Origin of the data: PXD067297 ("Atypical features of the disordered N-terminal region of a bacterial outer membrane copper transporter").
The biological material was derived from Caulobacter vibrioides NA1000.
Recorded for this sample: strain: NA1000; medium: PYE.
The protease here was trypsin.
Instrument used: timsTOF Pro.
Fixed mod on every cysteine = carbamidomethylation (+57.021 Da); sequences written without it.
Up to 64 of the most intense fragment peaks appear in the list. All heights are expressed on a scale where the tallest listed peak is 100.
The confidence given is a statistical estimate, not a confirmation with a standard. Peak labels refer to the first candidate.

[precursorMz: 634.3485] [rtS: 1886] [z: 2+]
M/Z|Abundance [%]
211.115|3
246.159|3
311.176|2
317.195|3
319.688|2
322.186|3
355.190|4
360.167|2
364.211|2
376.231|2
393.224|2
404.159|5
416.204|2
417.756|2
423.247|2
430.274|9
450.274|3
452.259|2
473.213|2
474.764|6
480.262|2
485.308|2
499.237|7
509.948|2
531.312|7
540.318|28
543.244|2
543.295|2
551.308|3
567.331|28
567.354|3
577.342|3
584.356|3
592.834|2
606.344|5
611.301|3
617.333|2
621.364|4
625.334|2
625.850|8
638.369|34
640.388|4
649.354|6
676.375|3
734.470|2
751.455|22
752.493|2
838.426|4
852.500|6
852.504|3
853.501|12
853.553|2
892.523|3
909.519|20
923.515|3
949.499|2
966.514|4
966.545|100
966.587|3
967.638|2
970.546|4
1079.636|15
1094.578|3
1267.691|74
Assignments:
mz,ion
246.16,y2
317.20,y3
430.27,y4
567.33,y5
638.37,y6
319.69,y6++
751.46,y7
376.23,y7++
852.50,y8
909.52,y9
966.55,y10
1079.64,y11
540.32,y11++
416.20,b5
838.43,b9
311.18,y6-NH3++
417.76,y8-H2O++
474.76,y10-H2O++
531.31,y11-H2O++
499.24,b6-H2O
625.33,p-H2O++
625.85,p-NH3++
1267.69,p
322.19,int LAH
393.22,int AHIA
Putative peptide: GMIGGTLAHIAAR
Certainty: 0.99
Error: -3.3 ppm; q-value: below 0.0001; Protein: Malate dehydrogenase (mdh, B8GVT2); Location: 12-24; Observed mass: 1266.682 Da; Order not shown by the fragments: G1-M2, A12-R13